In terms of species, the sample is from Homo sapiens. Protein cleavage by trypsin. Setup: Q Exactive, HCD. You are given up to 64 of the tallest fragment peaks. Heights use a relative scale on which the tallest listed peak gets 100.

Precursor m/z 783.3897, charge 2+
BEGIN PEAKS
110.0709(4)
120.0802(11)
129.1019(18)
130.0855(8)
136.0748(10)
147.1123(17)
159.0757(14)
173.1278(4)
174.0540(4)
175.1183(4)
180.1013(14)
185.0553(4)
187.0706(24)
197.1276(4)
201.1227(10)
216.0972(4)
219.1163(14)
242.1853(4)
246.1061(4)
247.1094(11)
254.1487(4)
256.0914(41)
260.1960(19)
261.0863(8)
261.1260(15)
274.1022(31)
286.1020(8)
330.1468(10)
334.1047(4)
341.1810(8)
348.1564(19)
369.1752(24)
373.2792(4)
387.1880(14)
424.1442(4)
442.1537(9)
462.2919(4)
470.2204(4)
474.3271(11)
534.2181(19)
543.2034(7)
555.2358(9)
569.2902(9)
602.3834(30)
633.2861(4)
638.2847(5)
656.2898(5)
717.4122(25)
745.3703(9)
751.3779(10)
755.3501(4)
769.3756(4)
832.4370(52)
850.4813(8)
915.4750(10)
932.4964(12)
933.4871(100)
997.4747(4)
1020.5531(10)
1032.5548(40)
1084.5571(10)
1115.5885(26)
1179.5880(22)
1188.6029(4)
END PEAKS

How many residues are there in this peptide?
Residue count: 15.

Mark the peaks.
129.1019 = y1-H2O; 130.0855 = y1-NH3; 147.1123 = y1; 159.0757 = a2; 173.1278 = internal-SL-CO; 187.0706 = b2; 201.1227 = internal-SL; 219.1163 = internal-M(+15.99)V-CO; 242.1853 = y2-H2O; 246.1061 = a3; 247.1094 = internal-M(+15.99)V; 256.0914 = b3-H2O; 260.1960 = y2; 261.1260 = internal-LM(+15.99); 274.1022 = b3; 330.1468 = internal-SLM(+15.99)-H2O; 348.1564 = internal-SLM(+15.99); 369.1752 = b4-H2O; 373.2792 = y3; 387.1880 = b4; 470.2204 = b5-CH4SO; 474.3271 = y4; 534.2181 = b5; 569.2902 = b6-CH4SO; 602.3834 = y6; 633.2861 = b6; 717.4122 = y7; 832.4370 = y8; 915.4750 = y9-H2O; 933.4871 = y9; 1032.5548 = y10; 1115.5885 = y11-CH4SO; 1179.5880 = y11

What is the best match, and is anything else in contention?
* DASLM(+15.99)VTN(+0.98)DGATILK: 99%

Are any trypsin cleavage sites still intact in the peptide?
No.